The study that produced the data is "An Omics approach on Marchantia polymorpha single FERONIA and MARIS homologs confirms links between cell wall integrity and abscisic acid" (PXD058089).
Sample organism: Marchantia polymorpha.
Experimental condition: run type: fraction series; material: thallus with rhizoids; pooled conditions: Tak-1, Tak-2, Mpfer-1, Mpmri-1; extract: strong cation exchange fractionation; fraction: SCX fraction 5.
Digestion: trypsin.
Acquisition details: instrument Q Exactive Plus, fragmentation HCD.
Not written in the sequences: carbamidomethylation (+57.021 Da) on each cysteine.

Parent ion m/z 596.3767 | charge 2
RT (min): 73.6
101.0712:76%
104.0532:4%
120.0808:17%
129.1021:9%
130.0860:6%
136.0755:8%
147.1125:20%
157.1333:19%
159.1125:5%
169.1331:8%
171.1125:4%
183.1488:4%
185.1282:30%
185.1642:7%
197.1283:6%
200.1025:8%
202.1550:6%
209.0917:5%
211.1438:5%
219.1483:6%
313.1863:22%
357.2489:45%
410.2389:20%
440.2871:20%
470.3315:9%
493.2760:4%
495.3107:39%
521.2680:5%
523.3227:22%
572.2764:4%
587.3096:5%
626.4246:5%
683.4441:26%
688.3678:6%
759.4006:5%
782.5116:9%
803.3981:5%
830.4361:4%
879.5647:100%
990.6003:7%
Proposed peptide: LAQPVGGVIPIK [firm, 99%]
Modified residues: none | Chemical formula: C56H98N14O14 | Theoretical neutral mass: 1190.7387 Da | Precursor mass error: +0.1 ppm | Protein: Expansin (AXG93_3242s1440, A0A176WIU0) | Residues: 139-150 | Organism: Marchantia polymorpha | Neutral mass: 1190.739 Da | Order taken from the database: L1-A2, G7-V8, P10-I11
Assignments: {"879.5647": "y9", "101.0712": "immonium Q", "357.2489": "y3", "185.1282": "b2", "683.4441": "y7", "313.1863": "b3", "523.3227": "int(PVGGVI)", "440.2871": "y9 2+", "410.2389": "b4", "147.1125": "y1", "157.1333": "a2", "782.5116": "y8", "129.1021": "y1-H2O", "470.3315": "y4", "169.1331": "int(PV-CO)", "200.1025": "int(AQ)", "990.6003": "y10-NH3", "197.1283": "int(PV)", "130.0860": "y1-NH3", "211.1438": "int(IP)", "626.4246": "y6", "183.1488": "int(IP-CO)"}